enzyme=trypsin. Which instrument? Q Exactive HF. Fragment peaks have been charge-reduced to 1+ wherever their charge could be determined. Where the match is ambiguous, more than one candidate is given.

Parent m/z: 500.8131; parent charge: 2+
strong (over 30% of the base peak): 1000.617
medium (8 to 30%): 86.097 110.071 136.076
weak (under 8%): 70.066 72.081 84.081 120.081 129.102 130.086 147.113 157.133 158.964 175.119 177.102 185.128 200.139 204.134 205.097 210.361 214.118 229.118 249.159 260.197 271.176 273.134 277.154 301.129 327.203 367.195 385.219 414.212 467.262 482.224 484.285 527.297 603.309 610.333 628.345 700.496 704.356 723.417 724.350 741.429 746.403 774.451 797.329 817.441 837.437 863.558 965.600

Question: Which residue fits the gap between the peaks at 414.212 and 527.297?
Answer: The gap equals 113.085 and corresponds to leucine or isoleucine (L/I), which has a residue mass of 113.084.

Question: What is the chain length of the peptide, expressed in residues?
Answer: 8 residues long.

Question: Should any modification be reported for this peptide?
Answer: No modifications to list.

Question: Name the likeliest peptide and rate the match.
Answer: HYILTLLK
Probability correct: 99%
Close rivals: none

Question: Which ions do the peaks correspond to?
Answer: 147.113 -> y1, 260.197 -> y2, 700.496 -> y6, 863.558 -> y7, 301.129 -> b2, 414.212 -> b3, 527.297 -> b4, 628.345 -> b5, 741.429 -> b6, 129.102 -> y1-H2O, 130.086 -> y1-NH3, 610.333 -> b5-H2O, 723.417 -> b6-H2O, 273.134 -> a2, 1000.617 -> prec, 84.081 -> immonium K-NH3, 86.097 -> immonium L/I, 110.071 -> immonium H, 136.076 -> immonium Y